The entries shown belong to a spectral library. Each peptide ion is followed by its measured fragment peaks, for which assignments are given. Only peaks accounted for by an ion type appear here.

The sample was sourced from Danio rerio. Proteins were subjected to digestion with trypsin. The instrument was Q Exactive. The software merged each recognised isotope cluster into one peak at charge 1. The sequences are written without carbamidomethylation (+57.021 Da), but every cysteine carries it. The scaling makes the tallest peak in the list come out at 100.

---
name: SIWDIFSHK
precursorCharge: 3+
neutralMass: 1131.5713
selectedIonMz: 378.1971
ms2:
- {mass: 110.07, RelativeIntensity: 12.0, assignment: "imm. H"}
- {mass: 120.08, RelativeIntensity: 19.4, assignment: "imm. F"}
- {mass: 129.10, RelativeIntensity: 3.4, assignment: "y1-H2O+"}
- {mass: 130.09, RelativeIntensity: 2.8, assignment: "y1-NH3+"}
- {mass: 147.11, RelativeIntensity: 4.4, assignment: "y1+"}
- {mass: 159.09, RelativeIntensity: 40.4, assignment: "imm. W"}
- {mass: 173.13, RelativeIntensity: 100.0, assignment: "a2+"}
- {mass: 201.12, RelativeIntensity: 14.0, assignment: "b2+"}
- {mass: 225.10, RelativeIntensity: 8.1, assignment: "SH internal"}
- {mass: 266.16, RelativeIntensity: 4.8, assignment: "y2-H2O+"}
- {mass: 284.17, RelativeIntensity: 8.3, assignment: "y2+"}
- {mass: 302.11, RelativeIntensity: 11.0, assignment: "WD internal"}
- {mass: 371.20, RelativeIntensity: 9.3, assignment: "y3+"}
- {mass: 372.17, RelativeIntensity: 2.2, assignment: "FSH internal"}
- {mass: 518.27, RelativeIntensity: 12.5, assignment: "y4+"}
- {mass: 631.36, RelativeIntensity: 9.0, assignment: "y5+"}
- {mass: 728.37, RelativeIntensity: 2.4, assignment: "y6-H2O+"}
- {mass: 746.38, RelativeIntensity: 14.1, assignment: "y6+"}
- {mass: 915.43, RelativeIntensity: 12.2, assignment: "y7-NH3+"}
Assignment confidence: 0.99

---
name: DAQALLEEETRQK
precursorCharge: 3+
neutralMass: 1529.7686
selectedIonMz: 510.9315
ms2:
- {mass: 101.07, RelativeIntensity: 53.3, assignment: "imm. Q"}
- {mass: 102.06, RelativeIntensity: 33.0, assignment: "imm. E"}
- {mass: 129.10, RelativeIntensity: 51.4, assignment: "y1-H2O+"}
- {mass: 130.09, RelativeIntensity: 24.1, assignment: "y1-NH3+"}
- {mass: 147.11, RelativeIntensity: 47.3, assignment: "y1+"}
- {mass: 159.08, RelativeIntensity: 100.0, assignment: "a2+"}
- {mass: 187.07, RelativeIntensity: 25.3, assignment: "b2+"}
- {mass: 460.23, RelativeIntensity: 14.6, assignment: "y7++"}
- {mass: 573.31, RelativeIntensity: 17.3, assignment: "y9++"}
- {mass: 790.41, RelativeIntensity: 28.9, assignment: "y6+"}
- {mass: 919.44, RelativeIntensity: 36.2, assignment: "y7+"}
- {mass: 1032.53, RelativeIntensity: 40.5, assignment: "y8+"}
- {mass: 1216.65, RelativeIntensity: 39.7, assignment: "y10+"}
- {mass: 1326.70, RelativeIntensity: 19.0, assignment: "y11-H2O+"}
- {mass: 1327.68, RelativeIntensity: 26.8, assignment: "y11-NH3+"}
Assignment confidence: 0.99

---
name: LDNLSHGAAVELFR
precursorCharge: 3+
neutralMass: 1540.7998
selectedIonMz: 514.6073
ms2:
- {mass: 102.06, RelativeIntensity: 34.1, assignment: "imm. E"}
- {mass: 110.07, RelativeIntensity: 94.4, assignment: "imm. H"}
- {mass: 120.08, RelativeIntensity: 72.5, assignment: "imm. F"}
- {mass: 175.12, RelativeIntensity: 30.3, assignment: "y1+"}
- {mass: 200.14, RelativeIntensity: 21.2, assignment: "NL-CO internal"}
- {mass: 201.12, RelativeIntensity: 46.5, assignment: "a2+"}
- {mass: 225.10, RelativeIntensity: 20.8, assignment: "SH internal"}
- {mass: 228.13, RelativeIntensity: 28.7, assignment: "NL internal"}
- {mass: 229.12, RelativeIntensity: 28.3, assignment: "b2+"}
- {mass: 230.08, RelativeIntensity: 26.4, assignment: "DN internal"}
- {mass: 343.16, RelativeIntensity: 15.4, assignment: "b3+"}
- {mass: 435.27, RelativeIntensity: 21.3, assignment: "y3+"}
- {mass: 543.78, RelativeIntensity: 22.5, assignment: "y10++"}
- {mass: 564.31, RelativeIntensity: 31.0, assignment: "y4+"}
- {mass: 734.42, RelativeIntensity: 26.6, assignment: "y6+"}
- {mass: 805.45, RelativeIntensity: 23.2, assignment: "y7+"}
- {mass: 862.48, RelativeIntensity: 100.0, assignment: "y8+"}
- {mass: 999.54, RelativeIntensity: 96.3, assignment: "y9+"}
- {mass: 1086.57, RelativeIntensity: 32.2, assignment: "y10+"}
- {mass: 1313.69, RelativeIntensity: 37.0, assignment: "y12+"}
- {mass: 1428.72, RelativeIntensity: 72.6, assignment: "y13+"}
Assignment confidence: 0.99

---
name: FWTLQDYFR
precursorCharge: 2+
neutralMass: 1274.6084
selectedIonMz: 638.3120
ms2:
- {mass: 101.07, RelativeIntensity: 5.1, assignment: "imm. Q"}
- {mass: 120.08, RelativeIntensity: 60.5, assignment: "imm. F"}
- {mass: 136.08, RelativeIntensity: 10.8, assignment: "imm. Y"}
- {mass: 159.09, RelativeIntensity: 19.9, assignment: "imm. W"}
- {mass: 175.12, RelativeIntensity: 15.1, assignment: "y1+"}
- {mass: 187.14, RelativeIntensity: 6.6, assignment: "TL-CO internal"}
- {mass: 197.13, RelativeIntensity: 4.9, assignment: "TL-H2O internal"}
- {mass: 215.14, RelativeIntensity: 5.5, assignment: "TL internal"}
- {mass: 306.16, RelativeIntensity: 33.1, assignment: "a2+"}
- {mass: 322.19, RelativeIntensity: 4.3, assignment: "y2+"}
- {mass: 334.15, RelativeIntensity: 21.8, assignment: "b2+"}
- {mass: 417.19, RelativeIntensity: 4.7, assignment: "b3-H2O+"}
- {mass: 435.20, RelativeIntensity: 5.1, assignment: "b3+"}
- {mass: 485.25, RelativeIntensity: 19.7, assignment: "y3+"}
- {mass: 600.28, RelativeIntensity: 11.8, assignment: "y4+"}
- {mass: 711.31, RelativeIntensity: 5.7, assignment: "y5-NH3+"}
- {mass: 728.33, RelativeIntensity: 26.8, assignment: "y5+"}
- {mass: 841.42, RelativeIntensity: 28.6, assignment: "y6+"}
- {mass: 942.47, RelativeIntensity: 100.0, assignment: "y7+"}
- {mass: 1128.55, RelativeIntensity: 10.6, assignment: "y8+"}
Assignment confidence: 0.99

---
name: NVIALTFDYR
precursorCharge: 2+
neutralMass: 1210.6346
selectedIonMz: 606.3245
ms2:
- {mass: 120.08, RelativeIntensity: 18.5, assignment: "imm. F"}
- {mass: 136.08, RelativeIntensity: 32.7, assignment: "imm. Y"}
- {mass: 157.13, RelativeIntensity: 6.0, assignment: "IA-CO internal"}
- {mass: 158.09, RelativeIntensity: 3.9, assignment: "y1-NH3+"}
- {mass: 175.12, RelativeIntensity: 11.3, assignment: "y1+"}
- {mass: 185.13, RelativeIntensity: 7.1, assignment: "IA internal"}
- {mass: 186.12, RelativeIntensity: 100.0, assignment: "a2+"}
- {mass: 197.13, RelativeIntensity: 3.2, assignment: "LT-H2O internal"}
- {mass: 214.12, RelativeIntensity: 63.4, assignment: "b2+"}
- {mass: 215.14, RelativeIntensity: 2.4, assignment: "LT internal"}
- {mass: 321.16, RelativeIntensity: 5.5, assignment: "y2-NH3+"}
- {mass: 327.20, RelativeIntensity: 19.0, assignment: "b3+"}
- {mass: 338.18, RelativeIntensity: 64.5, assignment: "y2+"}
- {mass: 398.24, RelativeIntensity: 7.8, assignment: "b4+"}
- {mass: 600.27, RelativeIntensity: 7.9, assignment: "y4+"}
- {mass: 701.32, RelativeIntensity: 18.6, assignment: "y5+"}
- {mass: 814.41, RelativeIntensity: 27.4, assignment: "y6+"}
- {mass: 885.44, RelativeIntensity: 59.9, assignment: "y7+"}
- {mass: 998.53, RelativeIntensity: 62.8, assignment: "y8+"}
Assignment confidence: 0.99

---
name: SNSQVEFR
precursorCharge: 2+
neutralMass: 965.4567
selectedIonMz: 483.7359
ms2:
- {mass: 101.07, RelativeIntensity: 8.4, assignment: "imm. Q"}
- {mass: 102.06, RelativeIntensity: 14.3, assignment: "imm. E"}
- {mass: 120.08, RelativeIntensity: 25.1, assignment: "imm. F"}
- {mass: 174.09, RelativeIntensity: 18.0, assignment: "a2+"}
- {mass: 175.12, RelativeIntensity: 33.8, assignment: "y1+"}
- {mass: 185.06, RelativeIntensity: 33.1, assignment: "b2-NH3+"}
- {mass: 202.08, RelativeIntensity: 66.1, assignment: "b2+"}
- {mass: 216.10, RelativeIntensity: 17.2, assignment: "SQ internal"}
- {mass: 271.10, RelativeIntensity: 14.1, assignment: "b3-H2O+"}
- {mass: 272.09, RelativeIntensity: 9.9, assignment: "b3-NH3+"}
- {mass: 289.11, RelativeIntensity: 26.6, assignment: "b3+"}
- {mass: 322.19, RelativeIntensity: 59.4, assignment: "y2+"}
- {mass: 451.23, RelativeIntensity: 51.4, assignment: "y3+"}
- {mass: 550.30, RelativeIntensity: 85.0, assignment: "y4+"}
- {mass: 661.33, RelativeIntensity: 20.4, assignment: "y5-NH3+"}
- {mass: 678.36, RelativeIntensity: 30.3, assignment: "y5+"}
- {mass: 747.37, RelativeIntensity: 8.9, assignment: "y6-H2O+"}
- {mass: 765.39, RelativeIntensity: 100.0, assignment: "y6+"}
Assignment confidence: 0.99